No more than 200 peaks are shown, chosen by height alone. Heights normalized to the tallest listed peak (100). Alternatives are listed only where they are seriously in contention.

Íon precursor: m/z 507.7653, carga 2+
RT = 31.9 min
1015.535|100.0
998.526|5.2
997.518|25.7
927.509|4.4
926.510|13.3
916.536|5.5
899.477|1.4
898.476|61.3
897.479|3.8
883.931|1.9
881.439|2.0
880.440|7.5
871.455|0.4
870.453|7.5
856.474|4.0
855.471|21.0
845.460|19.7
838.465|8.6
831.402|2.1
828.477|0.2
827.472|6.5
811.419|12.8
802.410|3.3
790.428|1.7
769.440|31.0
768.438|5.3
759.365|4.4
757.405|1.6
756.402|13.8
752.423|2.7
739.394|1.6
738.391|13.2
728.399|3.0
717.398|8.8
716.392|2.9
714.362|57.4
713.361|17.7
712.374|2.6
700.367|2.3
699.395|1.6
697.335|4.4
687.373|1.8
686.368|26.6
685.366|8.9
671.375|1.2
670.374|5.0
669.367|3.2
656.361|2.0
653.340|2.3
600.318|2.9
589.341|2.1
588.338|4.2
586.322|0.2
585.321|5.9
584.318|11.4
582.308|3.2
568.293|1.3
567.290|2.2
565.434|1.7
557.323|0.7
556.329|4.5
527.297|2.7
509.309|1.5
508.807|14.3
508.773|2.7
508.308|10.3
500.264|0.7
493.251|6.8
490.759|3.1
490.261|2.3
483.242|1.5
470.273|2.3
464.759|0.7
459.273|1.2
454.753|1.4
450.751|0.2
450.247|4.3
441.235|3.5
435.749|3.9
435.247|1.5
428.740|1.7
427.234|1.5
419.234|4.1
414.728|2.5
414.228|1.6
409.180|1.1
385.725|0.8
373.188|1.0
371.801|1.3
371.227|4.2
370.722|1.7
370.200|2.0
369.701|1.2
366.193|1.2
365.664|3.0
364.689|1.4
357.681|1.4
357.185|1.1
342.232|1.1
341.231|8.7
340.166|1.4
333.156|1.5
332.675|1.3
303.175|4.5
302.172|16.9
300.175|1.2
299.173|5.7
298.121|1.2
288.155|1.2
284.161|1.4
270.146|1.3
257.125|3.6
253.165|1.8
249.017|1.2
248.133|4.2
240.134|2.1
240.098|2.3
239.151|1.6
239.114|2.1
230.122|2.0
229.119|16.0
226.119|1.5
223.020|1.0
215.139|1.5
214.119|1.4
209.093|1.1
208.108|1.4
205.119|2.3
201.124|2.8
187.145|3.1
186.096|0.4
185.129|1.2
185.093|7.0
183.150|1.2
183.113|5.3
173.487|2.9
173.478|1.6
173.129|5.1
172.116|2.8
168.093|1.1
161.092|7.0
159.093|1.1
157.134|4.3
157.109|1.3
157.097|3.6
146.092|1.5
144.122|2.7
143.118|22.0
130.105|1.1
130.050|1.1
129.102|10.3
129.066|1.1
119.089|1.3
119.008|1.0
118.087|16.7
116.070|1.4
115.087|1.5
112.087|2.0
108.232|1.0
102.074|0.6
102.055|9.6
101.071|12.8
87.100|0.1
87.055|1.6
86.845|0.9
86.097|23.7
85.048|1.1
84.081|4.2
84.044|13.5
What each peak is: 118.087 = y1 +V; 205.119 = y2 +S; 302.172 = y3 +P; 185.129 = b2 +AL; 341.231 = b3 +R; 470.273 = b4 +E; 584.318 = b5 +N; 713.361 = b6 +E; 357.185 = b6 2+; 284.161 = y3-H2O; 567.290 = b5-NH3; 157.134 = a2; 685.366 = a6; 84.044 = immonium E-H2O; 86.097 = immonium L/I; 87.055 = immonium N; 102.055 = immonium E; 112.087 = immonium R-NH3; 85.048 = immonium E-H2O iso1; 87.100 = immonium L/I iso1; 119.089 = y1 iso1; 303.175 = y3 iso1; 342.232 = b3 iso1; 568.293 = b5-NH3 iso1; 585.321 = b5 iso1; 586.322 = b5 iso2
ID: ALRENEPSV (prob. 90%)
Modified residues: none
Error: +1.8 ppm
Share of listed intensity explained: 17%
Cleavages seen: 7 of 8
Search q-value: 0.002
Neutral mass: 1013.516 Da
Residues whose order the peaks leave open: A1-L2

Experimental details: Organism(s): Homo sapiens. The sample: run type: fraction series; strain: SK-N-MC expressing HLA-A*02:01; material: cells; health: Ewing sarcoma; treatment: untreated; extract: HLA class I peptides (bb7.2 immunoprecipitation); fraction: 1. The peptides went into the measurement without being digested by a protease. Tandem mass spectra were obtained on Orbitrap Fusion.